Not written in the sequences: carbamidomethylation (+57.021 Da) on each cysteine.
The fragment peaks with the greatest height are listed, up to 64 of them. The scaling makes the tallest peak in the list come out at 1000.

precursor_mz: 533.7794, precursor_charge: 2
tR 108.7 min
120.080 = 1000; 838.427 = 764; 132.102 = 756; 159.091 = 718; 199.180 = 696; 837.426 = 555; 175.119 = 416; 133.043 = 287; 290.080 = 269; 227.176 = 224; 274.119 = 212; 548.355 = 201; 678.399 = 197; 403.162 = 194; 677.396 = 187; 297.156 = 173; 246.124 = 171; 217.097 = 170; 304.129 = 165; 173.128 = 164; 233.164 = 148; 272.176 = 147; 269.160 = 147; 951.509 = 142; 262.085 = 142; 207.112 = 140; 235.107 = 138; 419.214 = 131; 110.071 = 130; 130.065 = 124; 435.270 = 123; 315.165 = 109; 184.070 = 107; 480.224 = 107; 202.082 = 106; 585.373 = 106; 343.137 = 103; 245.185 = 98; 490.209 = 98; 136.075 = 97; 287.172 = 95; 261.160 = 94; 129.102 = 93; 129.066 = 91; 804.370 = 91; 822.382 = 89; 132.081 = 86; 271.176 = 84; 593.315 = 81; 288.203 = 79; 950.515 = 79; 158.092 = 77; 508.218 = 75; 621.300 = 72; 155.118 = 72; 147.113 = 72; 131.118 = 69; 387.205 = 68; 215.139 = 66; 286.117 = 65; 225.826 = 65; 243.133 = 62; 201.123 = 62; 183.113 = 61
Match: FSSWIGGSIL
Chance of being right: 99%
PTMs: none; Monoisotopic mass: 1065.5495 Da; Precursor error: -4.9 ppm; Backbone bonds with an ion: 5 of 9; From protein: Actin-like protein 6A (ACTL6A, O96019); Measured neutral mass: 1065.544 Da; Specificity: one end was not made by the enzyme; Order not fixed by the main ion series: F1-S2, S3-W4, G6-S8
Marked peaks: {"120.080": "imm F", "132.102": "y1+", "159.091": "imm W", "227.176": "y2-H2O+", "217.097": "b2-H2O+", "304.129": "b3-H2O+", "207.112": "a2+", "235.107": "b2+", "315.165": "int(IGGS)", "184.070": "int(GGS-H2O)", "480.224": "a4+", "202.082": "int(GGS)", "245.185": "y2+", "490.209": "b4-H2O+", "804.370": "b8-H2O+", "822.382": "b8+", "508.218": "b4+", "621.300": "b5+"}

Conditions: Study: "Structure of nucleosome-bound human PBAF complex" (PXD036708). This sample is of Homo sapiens origin. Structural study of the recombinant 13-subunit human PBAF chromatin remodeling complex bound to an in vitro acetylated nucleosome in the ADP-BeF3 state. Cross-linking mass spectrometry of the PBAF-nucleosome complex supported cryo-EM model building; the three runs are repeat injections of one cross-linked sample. Experimental condition: strain: Expi293F; material: purified recombinant PBAF complex bound to acetylated nucleosome; treatment: DSS cross-linking with ADP-BeF3. Proteins were subjected to digestion with trypsin. These are HCD spectra acquired on Q Exactive.